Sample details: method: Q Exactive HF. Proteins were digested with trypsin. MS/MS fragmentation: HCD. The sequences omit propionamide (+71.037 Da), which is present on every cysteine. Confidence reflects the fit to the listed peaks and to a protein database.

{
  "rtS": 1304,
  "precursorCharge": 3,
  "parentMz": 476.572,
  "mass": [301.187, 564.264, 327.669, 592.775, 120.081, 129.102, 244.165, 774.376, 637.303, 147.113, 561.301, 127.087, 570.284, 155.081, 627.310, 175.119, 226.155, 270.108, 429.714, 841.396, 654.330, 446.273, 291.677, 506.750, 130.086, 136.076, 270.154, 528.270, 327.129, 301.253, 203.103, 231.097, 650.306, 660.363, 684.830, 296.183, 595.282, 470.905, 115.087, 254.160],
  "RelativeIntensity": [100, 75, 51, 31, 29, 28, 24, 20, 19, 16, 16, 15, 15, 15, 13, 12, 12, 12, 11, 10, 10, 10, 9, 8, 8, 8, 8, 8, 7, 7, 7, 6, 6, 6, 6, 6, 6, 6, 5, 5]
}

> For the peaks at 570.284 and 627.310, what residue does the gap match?
Gap 57.026: glycine (G), residue mass 57.021.

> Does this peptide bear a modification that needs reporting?
The answer is no.

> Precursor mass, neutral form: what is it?
From (m/z − 1.00728) × 3 we get 1426.694 Da.

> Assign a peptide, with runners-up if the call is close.
RRPEDFGPGDGPK
ID confidence: near certain

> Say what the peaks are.
y3 at 301.19, b10²⁺ at 564.26, b5²⁺ at 327.67, b11²⁺ at 592.78, imm. F at 120.08, y1-H2O at 129.10, y2 at 244.17, y8 at 774.38, b5-NH3 at 637.30, y1 at 147.11, int GP-CO at 127.09, y6 at 570.28, int GP at 155.08, y7 at 627.31, y2-H2O at 226.16, int PGD at 270.11, b7²⁺ at 429.71, b7-NH3 at 841.40, b5 at 654.33, b9²⁺ at 506.75, y1-NH3 at 130.09, b4²⁺ at 270.15, int GPGD at 327.13, b2-NH3 at 296.18, int RP at 254.16

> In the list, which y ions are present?
y1, y2, y3, y6, y7 and y8.

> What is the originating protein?
UDP-galactopyranose mutase C-terminal domain-containing protein (PANT1444_LOCUS14182, A0A7S0EXE5, Phaeocystis antarctica), residues 376 to 388.